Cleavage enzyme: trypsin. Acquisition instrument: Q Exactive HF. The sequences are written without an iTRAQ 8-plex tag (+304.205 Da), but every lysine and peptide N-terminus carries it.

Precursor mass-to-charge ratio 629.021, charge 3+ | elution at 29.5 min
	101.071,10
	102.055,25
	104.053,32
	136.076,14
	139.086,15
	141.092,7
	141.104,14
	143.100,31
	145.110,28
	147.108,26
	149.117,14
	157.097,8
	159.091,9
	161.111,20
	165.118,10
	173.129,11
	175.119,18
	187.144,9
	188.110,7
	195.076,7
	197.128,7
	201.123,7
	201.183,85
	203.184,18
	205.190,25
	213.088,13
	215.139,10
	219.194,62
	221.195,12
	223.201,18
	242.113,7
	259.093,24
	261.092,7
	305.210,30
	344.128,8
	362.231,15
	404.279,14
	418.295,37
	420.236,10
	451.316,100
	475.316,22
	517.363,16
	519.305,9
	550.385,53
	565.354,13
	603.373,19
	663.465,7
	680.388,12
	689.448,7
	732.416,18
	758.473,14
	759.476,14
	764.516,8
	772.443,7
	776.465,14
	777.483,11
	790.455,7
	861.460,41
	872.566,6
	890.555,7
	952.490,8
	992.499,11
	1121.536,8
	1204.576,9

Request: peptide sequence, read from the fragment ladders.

The 3+ precursor at m/z 629.021 corresponds to a neutral mass of 1884.041 Da.

y series, C-terminal end first, starting from the mass of water plus a proton (19.018):
y1 451.316: +432.298 = K(+304.21)
y2 550.385: +99.069 = V
y3 663.465: +113.080 = L/I
y4 764.516: +101.051 = T
Final y -> MH+: 1120.53 = an unread stretch

b ions in order from the N-terminus, measured from a proton (1.007):
b1 362.231: +361.224 = G with the terminal +304.21
b2 475.316: +113.085 = L/I
b3 603.373: +128.057 = Q
b4 732.416: +129.043 = E
b5 861.460: +129.044 = E
b6 992.499: +131.039 = M
b7 1121.536: +129.037 = E

Assigned peptide GIQEEMETLVK, theoretical mass 1884.049 Da. These steps cannot tell L from I.

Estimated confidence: very strong
Fragment assignments:
| m/z | ion |
|---|---|
| 101.071 | immonium Q |
| 102.055 | immonium E |
| 104.053 | immonium M |
| 305.210 | intact tag |
| 362.231 | b1+ |
| 451.316 | y1+ |
| 475.316 | b2+ |
| 550.385 | y2+ |
| 603.373 | b3+ |
| 663.465 | y3+ |
| 732.416 | b4+ |
| 764.516 | y4+ |
| 861.460 | b5+ |
| 992.499 | b6+ |
| 1121.536 | b7+ |
| 1204.576 | b8-H2O+ |